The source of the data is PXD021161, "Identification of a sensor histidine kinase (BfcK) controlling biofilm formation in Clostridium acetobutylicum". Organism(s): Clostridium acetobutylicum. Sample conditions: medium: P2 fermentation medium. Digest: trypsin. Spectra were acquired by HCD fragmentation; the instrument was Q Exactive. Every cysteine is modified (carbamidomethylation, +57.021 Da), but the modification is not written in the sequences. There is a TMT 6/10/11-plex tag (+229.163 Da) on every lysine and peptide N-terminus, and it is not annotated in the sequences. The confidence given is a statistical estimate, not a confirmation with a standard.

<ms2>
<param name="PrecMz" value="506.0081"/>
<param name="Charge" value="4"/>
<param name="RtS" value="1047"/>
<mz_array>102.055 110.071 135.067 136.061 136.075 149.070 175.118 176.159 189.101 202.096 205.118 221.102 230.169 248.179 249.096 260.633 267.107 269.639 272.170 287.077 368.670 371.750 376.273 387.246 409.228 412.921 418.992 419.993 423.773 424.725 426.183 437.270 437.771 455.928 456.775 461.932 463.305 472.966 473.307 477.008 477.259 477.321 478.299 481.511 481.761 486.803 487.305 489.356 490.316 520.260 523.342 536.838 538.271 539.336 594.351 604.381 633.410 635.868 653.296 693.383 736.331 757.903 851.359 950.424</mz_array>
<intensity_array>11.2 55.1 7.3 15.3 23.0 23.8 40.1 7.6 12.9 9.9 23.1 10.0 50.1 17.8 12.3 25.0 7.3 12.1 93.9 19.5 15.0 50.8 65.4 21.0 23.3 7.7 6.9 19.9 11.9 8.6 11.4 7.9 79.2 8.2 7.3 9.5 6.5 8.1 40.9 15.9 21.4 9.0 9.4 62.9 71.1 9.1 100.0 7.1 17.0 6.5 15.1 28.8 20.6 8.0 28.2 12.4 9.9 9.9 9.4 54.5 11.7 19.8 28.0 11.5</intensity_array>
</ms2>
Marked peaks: y1 +R (175.118) | y2 +P (272.170) | y3 +H (409.228) | y3^2 (205.118) | y4 +E (538.271) | y4^2 (269.639) | y5 +D (653.296) | b3^2 +KGE (387.246) | b4^2 +T (437.771) | b5^2 +V (487.305) | b6^2 +V (536.838) | b7^2 +D (594.351) | y4-H2O (520.260) | y4-H2O^2 (260.633) | y6-H3PO4 (736.331) | y6-H3PO4^2 (368.670) | y7-H3PO4 (851.359) | y7-H3PO4^2 (426.183) | y8-H3PO4 (950.424) | b5-H2O^2 (478.299) | b8-H3PO4^2 (635.868) | b9-H3PO4^2 (693.383) | b10-H3PO4^2 (757.903) | p-H3PO4^4 (481.511) | int EH-H2O (249.096) | int EH (267.107) | imm E (102.055) | imm H (110.071) | tag ion (230.169) | p-H3PO4^4 isotope (481.761)
Candidates:
- KGETVVDT[+79.9663]DEHPR, probability 99%
Modified residues: phosphorylation on T8
Molecular formula: C77[13C]8H140N21[15N]2O31P
Matched intensity: 64%
Backbone bonds with an ion: 10 of 12
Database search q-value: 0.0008
Taxon: Clostridium acetobutylicum
Stretches of unproven order: K1-E3